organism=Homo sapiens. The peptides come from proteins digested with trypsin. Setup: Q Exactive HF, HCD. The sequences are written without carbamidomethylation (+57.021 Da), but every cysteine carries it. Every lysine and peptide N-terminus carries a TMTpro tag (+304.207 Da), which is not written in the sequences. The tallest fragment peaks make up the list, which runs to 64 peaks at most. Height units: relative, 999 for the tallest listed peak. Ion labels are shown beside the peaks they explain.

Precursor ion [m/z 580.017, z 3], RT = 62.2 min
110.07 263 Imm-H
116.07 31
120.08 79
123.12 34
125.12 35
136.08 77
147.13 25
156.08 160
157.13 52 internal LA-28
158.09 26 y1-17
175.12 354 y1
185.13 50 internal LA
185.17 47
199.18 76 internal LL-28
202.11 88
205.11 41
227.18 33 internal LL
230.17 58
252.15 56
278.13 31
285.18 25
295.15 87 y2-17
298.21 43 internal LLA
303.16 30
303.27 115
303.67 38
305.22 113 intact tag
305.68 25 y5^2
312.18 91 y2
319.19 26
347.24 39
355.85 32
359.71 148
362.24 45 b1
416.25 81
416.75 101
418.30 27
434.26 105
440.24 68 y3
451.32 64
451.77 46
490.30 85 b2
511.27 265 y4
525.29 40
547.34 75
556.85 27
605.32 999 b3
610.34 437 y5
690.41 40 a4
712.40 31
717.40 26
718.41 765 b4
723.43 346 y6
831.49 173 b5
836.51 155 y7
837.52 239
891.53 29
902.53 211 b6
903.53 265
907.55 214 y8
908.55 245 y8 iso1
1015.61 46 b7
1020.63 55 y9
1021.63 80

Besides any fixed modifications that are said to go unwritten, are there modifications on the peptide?
No, none.

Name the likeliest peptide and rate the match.
1. GQDLLALIVAQHR (secure)

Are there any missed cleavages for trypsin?
None were missed.

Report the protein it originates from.
Chromodomain-helicase-DNA-binding protein 1-like (CHD1L, Q86WJ1), residues 794 to 806.